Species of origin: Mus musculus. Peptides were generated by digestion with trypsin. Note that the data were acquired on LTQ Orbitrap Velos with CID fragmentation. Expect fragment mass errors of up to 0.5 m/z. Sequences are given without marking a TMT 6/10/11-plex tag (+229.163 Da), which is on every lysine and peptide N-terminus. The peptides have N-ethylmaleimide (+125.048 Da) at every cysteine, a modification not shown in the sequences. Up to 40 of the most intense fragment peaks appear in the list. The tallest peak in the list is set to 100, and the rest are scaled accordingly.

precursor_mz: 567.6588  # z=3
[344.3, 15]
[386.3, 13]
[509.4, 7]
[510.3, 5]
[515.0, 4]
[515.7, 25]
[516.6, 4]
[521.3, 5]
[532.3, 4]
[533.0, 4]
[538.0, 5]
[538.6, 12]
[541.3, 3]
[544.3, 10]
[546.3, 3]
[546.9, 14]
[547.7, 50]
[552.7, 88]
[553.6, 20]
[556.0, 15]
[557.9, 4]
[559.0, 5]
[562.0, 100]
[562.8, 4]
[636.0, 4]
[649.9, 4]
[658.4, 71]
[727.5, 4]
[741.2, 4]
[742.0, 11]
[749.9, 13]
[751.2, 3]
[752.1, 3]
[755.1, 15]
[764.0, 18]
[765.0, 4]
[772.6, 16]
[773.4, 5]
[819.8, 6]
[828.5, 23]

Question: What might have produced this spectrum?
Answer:
1. RRQVLMEQQQR [0.95]

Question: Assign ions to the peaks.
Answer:
  658.4 y10^2+
  386.3 b1
  636.0 b8^2+
  764.0 b10^2+
  541.3 y4-H2O
  755.1 b10-H2O^2+
  562.0 precursor-H2O^3+

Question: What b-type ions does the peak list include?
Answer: b1, b8 and b10.

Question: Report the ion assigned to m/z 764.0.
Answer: The ion at m/z 764.0 is b10^2+, corresponding to the first 10 residues (RRQVLMEQQQ), charge 2+.

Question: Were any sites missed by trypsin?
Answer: No cut occurred after R1 and R2, so the count is 2.